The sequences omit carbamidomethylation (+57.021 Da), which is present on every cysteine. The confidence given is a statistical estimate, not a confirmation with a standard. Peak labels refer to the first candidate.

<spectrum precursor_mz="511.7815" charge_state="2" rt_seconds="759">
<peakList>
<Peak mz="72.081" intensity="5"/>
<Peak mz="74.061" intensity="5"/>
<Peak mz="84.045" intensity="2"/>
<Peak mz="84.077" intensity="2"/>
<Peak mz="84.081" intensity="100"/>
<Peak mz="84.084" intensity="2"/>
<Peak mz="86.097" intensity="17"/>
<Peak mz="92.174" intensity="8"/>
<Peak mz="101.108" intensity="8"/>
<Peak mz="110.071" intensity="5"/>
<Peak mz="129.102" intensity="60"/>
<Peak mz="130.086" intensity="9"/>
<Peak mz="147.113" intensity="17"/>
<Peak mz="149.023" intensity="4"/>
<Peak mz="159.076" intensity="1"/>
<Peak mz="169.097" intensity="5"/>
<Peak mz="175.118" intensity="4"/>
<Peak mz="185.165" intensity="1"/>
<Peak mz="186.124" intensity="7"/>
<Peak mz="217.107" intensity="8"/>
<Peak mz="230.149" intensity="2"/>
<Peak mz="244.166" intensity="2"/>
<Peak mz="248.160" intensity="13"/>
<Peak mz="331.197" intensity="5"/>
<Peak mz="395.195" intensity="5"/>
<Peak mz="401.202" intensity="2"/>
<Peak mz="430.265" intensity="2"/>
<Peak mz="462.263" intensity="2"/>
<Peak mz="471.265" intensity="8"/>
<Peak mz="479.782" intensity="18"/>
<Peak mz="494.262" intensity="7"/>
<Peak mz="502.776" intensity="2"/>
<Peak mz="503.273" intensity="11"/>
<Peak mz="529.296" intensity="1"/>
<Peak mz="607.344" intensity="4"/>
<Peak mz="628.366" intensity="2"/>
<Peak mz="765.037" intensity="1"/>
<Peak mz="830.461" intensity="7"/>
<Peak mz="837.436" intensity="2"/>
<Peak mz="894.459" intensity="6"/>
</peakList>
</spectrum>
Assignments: y1 +K = 147.113; y2 +T = 248.160; y3 +M[Oxidation] = 395.195; y4 +V = 494.262; y5 +L = 607.344; y7 +TE = 837.436; y8 +G = 894.459; b2 +KG = 186.124; b5 +TEL = 529.296; b6 +V = 628.366; y1-H2O = 129.102; y1-NH3 = 130.086; y2-H2O = 230.149; y3-CH4SO = 331.197; y4-CH4SO = 430.265; y8-CH4SO = 830.461; b2-NH3 = 169.097; a1 = 101.108; precursor-CH4SO^2 = 479.782; precursor-H2O^2 = 502.776; GTEL internal = 401.202; imm(V) = 72.081; imm(T) = 74.061; imm(E-H2O) = 84.045; imm(K-NH3) = 84.081; imm(L/I) = 86.097
Best hit: KGTELVM[Oxidation]TK
Certainty: confident
Alternatives: -
Modifications: oxidation on M7
Molecular formula: C43H79N11O15S
Error: +0.6 ppm
Residues the ladder does not order: T3-E4

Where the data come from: The biological material was derived from Aliivibrio salmonicida LFI1238. The sample: strain: LFI1238; medium: minimal medium with 1% beta-chitin as sole carbon source; time: mid-exponential phase. The peptides result from digestion with trypsin. Acquisition details: instrument Q Exactive, fragmentation HCD.